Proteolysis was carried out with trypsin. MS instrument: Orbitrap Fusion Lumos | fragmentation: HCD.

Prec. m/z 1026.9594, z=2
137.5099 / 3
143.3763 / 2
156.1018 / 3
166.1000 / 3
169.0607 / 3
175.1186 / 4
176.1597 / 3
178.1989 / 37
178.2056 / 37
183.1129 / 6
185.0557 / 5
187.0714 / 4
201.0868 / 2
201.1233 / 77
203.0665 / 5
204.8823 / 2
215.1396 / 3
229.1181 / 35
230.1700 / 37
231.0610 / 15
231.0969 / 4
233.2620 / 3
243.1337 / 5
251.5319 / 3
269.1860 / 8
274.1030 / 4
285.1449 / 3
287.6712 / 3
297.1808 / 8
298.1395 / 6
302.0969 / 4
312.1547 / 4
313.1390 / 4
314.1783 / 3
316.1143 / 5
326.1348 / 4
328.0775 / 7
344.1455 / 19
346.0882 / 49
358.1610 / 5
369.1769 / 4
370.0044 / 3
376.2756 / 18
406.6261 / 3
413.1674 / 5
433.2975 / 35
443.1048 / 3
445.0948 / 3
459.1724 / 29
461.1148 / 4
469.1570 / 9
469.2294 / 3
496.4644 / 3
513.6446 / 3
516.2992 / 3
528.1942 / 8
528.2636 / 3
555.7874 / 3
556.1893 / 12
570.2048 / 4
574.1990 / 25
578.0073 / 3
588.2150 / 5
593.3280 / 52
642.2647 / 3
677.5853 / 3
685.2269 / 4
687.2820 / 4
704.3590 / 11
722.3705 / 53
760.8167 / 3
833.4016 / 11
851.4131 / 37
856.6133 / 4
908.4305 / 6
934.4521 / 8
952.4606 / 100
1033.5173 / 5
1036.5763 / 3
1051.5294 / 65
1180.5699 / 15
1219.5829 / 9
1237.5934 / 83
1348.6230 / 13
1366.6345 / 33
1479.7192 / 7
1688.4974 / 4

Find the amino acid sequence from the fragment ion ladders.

The precursor at m/z 1026.9594 with charge 2+ has a neutral mass of 2051.904 Da.

From a start of water plus a proton (19.018), the y ions read from the C-terminal end:
y1 376.2756: +357.2578 = K(+229.16)
y2 433.2975: +57.0219 = G
y3 593.3280: +160.0305 = C(+57.02)
y4 722.3705: +129.0425 = E
y5 851.4131: +129.0426 = E
y6 952.4606: +101.0475 = T
y7 1051.5294: +99.0688 = V
y8 1180.5699: +129.0405 = E
y9 1237.5934: +57.0235 = G
y10 1366.6345: +129.0411 = E
y11 1479.7192: +113.0847 = L/I
From the last y ion up to MH+: 573.19 = a gap, left open

Take a proton (1.007) as the start and read the b series from the N-terminus:
b2 229.1181: +228.1108 = a gap that fits D + L/I, or E + V, or M + P (order open)
b3 344.1455: +115.0274 = D
b4 459.1724: +115.0269 = D
b5 574.1990: +115.0266 = D
b6 687.2820: +113.0830 = L/I

Together the steps give <gap 228.1108>DDDLEGEVTEEC[Carbamidomethyl]GK[TMT6plex], with each open stretch written as its mass. L = Leu or Ile.

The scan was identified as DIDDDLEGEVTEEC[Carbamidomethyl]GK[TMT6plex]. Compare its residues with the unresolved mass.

Gap 228.1108 -> DI (228.111)
The whole peptide comes to 2051.904 Da, against 2051.904 measured.

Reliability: 0.99
Peak annotations: 169.0607 -> internal EG-18, 187.0714 -> internal EG, 201.1233 -> a2, 203.0665 -> internal DD-28, 215.1396 -> internal LE-28, 229.1181 -> b2, 230.1700 -> intact tag, 231.0610 -> internal DD, 231.0969 -> internal TE, 243.1337 -> internal LE, 316.1143 -> internal EGE, 326.1348 -> b3-18, 344.1455 -> b3, 346.0882 -> internal DDD, 358.1610 -> internal DLE, 376.2756 -> y1, 433.2975 -> y2, 459.1724 -> b4, 556.1893 -> b5-18, 574.1990 -> b5, 593.3280 -> y3, 687.2820 -> b6, 704.3590 -> y4-18, 722.3705 -> y4, 833.4016 -> y5-18, 851.4131 -> y5, 934.4521 -> y6-18, 952.4606 -> y6, 1033.5173 -> y7-18, 1051.5294 -> y7, 1180.5699 -> y8, 1219.5829 -> y9-18, 1237.5934 -> y9, 1348.6230 -> y10-18, 1366.6345 -> y10, 1479.7192 -> y11